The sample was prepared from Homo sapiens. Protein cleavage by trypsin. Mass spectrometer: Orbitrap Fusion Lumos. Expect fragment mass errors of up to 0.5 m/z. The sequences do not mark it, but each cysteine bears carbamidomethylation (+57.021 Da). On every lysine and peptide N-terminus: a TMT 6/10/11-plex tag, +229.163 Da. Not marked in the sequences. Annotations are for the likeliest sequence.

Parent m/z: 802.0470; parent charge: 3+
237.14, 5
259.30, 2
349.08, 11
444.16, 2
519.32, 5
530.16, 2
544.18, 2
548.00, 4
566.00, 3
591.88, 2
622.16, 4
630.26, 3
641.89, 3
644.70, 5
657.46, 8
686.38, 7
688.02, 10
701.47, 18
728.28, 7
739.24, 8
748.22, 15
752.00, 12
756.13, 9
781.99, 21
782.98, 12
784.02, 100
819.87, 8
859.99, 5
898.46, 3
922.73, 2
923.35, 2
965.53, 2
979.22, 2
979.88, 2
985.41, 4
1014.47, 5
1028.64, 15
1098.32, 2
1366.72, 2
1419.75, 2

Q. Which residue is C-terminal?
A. That is arginine (R).

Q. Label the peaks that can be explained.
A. y3 = 349.08, y5 = 519.32, y6 = 686.38, y8 = 898.46, y9 = 985.41, y14(2+) = 781.99, b3 = 544.18, b4 = 657.46, b5 = 728.28, b11(2+) = 644.70, b12 = 1419.75, b15(2+) = 859.99, b18(2+) = 1028.64, b18-98(2+) = 979.88, y7-98 or b12-18(2+) = 701.47

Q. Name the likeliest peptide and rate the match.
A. NSLLAGGDDDTMSVIS[Phospho]GISSR
Confidence: 95%
Other candidates: none

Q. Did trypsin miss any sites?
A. No site was missed.

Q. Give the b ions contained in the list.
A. b3, b4, b5, b11, b12, b15 and b18.

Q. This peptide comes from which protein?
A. Cohesin subunit SA-2 (STAG2, Q8N3U4), residues 1046 to 1066.